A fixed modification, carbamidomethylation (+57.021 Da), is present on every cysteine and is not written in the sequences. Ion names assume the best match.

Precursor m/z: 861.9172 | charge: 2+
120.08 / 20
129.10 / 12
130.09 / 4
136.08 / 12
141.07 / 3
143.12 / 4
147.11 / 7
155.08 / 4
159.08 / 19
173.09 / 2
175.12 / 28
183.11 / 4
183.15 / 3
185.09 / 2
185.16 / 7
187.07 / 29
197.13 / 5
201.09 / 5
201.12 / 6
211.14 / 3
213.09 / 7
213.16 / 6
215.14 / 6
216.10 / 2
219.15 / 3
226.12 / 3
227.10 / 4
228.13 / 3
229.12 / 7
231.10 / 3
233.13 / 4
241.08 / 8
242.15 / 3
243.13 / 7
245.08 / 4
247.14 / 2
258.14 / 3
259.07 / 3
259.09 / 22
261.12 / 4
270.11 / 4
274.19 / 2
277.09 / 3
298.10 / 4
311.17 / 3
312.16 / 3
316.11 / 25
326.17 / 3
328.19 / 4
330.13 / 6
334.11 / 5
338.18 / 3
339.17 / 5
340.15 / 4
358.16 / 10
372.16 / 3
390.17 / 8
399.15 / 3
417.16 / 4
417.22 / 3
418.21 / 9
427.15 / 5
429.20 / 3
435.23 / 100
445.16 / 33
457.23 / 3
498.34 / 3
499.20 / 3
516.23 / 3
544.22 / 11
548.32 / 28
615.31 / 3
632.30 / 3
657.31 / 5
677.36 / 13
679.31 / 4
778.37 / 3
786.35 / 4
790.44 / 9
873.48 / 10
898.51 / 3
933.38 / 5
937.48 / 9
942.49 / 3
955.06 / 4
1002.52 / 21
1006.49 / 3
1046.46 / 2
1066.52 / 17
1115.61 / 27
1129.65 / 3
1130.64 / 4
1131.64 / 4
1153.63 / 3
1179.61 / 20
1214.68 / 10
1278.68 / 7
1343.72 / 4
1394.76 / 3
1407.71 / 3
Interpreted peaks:
175.12 → y1
338.18 → y2
435.23 → y3
548.32 → y4
677.36 → y5
790.44 → y6
937.48 → y7
1066.52 → y8
1179.61 → y9
1278.68 → y10
1407.71 → y11
187.07 → b2
316.11 → b3
445.16 → b4
544.22 → b5
657.31 → b6
786.35 → b7
933.38 → b8
417.22 → y3-H2O
418.21 → y3-NH3
873.48 → y7-CH4SO
1002.52 → y8-CH4SO
1115.61 → y9-CH4SO
1214.68 → y10-CH4SO
1343.72 → y11-CH4SO
298.10 → b3-H2O
427.15 → b4-H2O
159.08 → a2
417.16 → a4
516.23 → a5
173.09 → int(AE-CO)
183.15 → int(IP-CO)
185.16 → int(VL-CO)
201.09 → int(AE)
201.12 → int(EV-CO)
211.14 → int(IP)
213.16 → int(VL)
215.14 → int(LQ(deam)-CO)
229.12 → int(EV)
231.10 → int(EE-CO)
241.08 → int(EE-H2O)
243.13 → int(LQ(deam))
259.09 → int(EE)
261.12 → int(M(ox)L)
277.09 → int(Q(deam)M(ox))
330.13 → int(AEE)
340.15 → int(EEV-H2O)
358.16 → int(EEV)
390.17 → int(LQ(deam)M(ox))
429.20 → int(AEEV)
136.08 → imm. Y
Interpretation: DAEEVLQ(deam)M(ox)LEIPYR
Estimated probability: 99%
Runners-up: nothing close
Elemental formula: C75H119N17O27S | Mass error: +1.0 ppm | Backbone bonds with an ion: 12 of 13 | Organism: Acetivibrio thermocellus

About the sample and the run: Sample details: organism: SEM1b microbial consortium (Ruminiclostridium thermocellum, Coprothermobacter proteolyticus, Methanothermobacter thermautotrophicus and others); material: cells from culture; medium: spruce cellulose medium; time: 23 h. Peptides were generated by digestion with trypsin. Instrument = Q Exactive; fragmentation = HCD.